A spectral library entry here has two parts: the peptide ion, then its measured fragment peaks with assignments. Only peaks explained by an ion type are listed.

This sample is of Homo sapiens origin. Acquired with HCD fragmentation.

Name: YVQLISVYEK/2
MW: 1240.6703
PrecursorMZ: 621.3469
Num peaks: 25
129.103 9 y1-H2O
130.088 7 y1-NH3
136.077 88 Imm-Y
147.114 10 y1
201.125 3 int IS
214.156 8 int QL-CO
228.136 6 int VQ
235.146 100 a2
242.151 10 int QL
258.146 7 y2-H2O
263.141 25 b2
276.157 7 y2
293.116 6 int YE
355.235 5 int QLI
391.200 31 b3
439.221 31 y3
481.274 20 y8-H2O²⁺
504.287 3 b4
538.287 11 y4
625.323 52 y5
738.409 43 y6
851.493 37 y7
961.539 6 y8-H2O
962.528 29 y8-NH3
979.554 35 y8
Reliability: 99%

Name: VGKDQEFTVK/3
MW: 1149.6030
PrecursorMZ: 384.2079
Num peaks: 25
120.081 17 Imm-F
129.102 89 a2
130.086 24 y1-NH3
147.113 41 y1
186.124 29 int GK
244.093 7 int DQ
246.181 14 y2
301.151 9 int GKD
347.229 17 y3
373.135 8 int DQE
429.210 3 int GKDQ
494.298 18 y4
497.766 11 y8²⁺
517.271 9 y9-H2O²⁺
517.765 13 y9-NH3²⁺
526.274 100 y9²⁺
623.343 13 y5
640.300 3 b6-NH3
734.376 11 y6-NH3
751.394 16 y6
848.415 6 y7-H2O
849.401 9 y7-NH3
866.425 61 y7
887.424 5 b8-H2O
905.437 5 b8
Reliability: 99%